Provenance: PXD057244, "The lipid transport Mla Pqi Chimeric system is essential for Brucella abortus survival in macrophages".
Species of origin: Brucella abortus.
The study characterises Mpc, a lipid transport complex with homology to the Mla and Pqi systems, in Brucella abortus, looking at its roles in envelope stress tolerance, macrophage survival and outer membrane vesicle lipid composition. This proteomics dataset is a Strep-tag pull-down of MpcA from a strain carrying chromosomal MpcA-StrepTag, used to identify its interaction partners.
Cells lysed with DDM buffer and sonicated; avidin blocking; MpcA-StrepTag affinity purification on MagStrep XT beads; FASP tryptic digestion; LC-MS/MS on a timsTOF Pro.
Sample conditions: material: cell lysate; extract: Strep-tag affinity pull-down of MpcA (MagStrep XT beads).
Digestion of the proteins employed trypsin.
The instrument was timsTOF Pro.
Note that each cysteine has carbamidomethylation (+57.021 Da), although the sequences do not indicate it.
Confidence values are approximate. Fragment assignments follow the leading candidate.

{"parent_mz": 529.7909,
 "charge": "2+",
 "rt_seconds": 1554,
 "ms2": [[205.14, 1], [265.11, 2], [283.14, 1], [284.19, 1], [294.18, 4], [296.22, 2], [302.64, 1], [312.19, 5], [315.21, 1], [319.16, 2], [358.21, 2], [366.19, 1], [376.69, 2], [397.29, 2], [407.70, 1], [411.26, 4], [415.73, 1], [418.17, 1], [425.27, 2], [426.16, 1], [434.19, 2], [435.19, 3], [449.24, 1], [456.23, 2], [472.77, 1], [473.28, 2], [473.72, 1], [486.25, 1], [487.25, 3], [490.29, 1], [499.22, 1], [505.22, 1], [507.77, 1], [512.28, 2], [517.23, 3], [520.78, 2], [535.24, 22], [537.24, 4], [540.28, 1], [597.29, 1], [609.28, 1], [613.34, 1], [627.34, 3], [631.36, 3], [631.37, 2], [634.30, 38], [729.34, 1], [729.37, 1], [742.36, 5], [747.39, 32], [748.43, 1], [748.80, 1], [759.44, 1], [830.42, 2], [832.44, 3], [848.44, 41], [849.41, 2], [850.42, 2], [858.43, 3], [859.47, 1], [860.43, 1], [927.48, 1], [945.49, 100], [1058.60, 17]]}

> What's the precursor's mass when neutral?
A neutral mass of 1057.567 Da follows from (m/z − 1.00728) × 2.

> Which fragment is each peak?
319.16 [y3], 434.19 [y4], 535.24 [y5], 634.30 [y6], 747.39 [y7], 848.44 [y8], 945.49 [y9], 312.19 [b3], 425.27 [b4], 517.23 [y5-H2O], 729.37 [y7-H2O], 830.42 [y8-H2O], 927.48 [y9-H2O], 294.18 [b3-H2O], 284.19 [a3], 397.29 [a4], 520.78 [prec-H2O^2], 411.26 [int(PTLV)], 627.34 [int(PTLVTD)]

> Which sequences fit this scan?
- IPTLVTDDGK	almost certain, 99%

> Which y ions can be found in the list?
y3, y4, y5, y6, y7, y8 and y9.

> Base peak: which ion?
The peak at m/z 945.49 is assigned to y9, which represents the last 9 residues (PTLVTDDGK), charge 1+.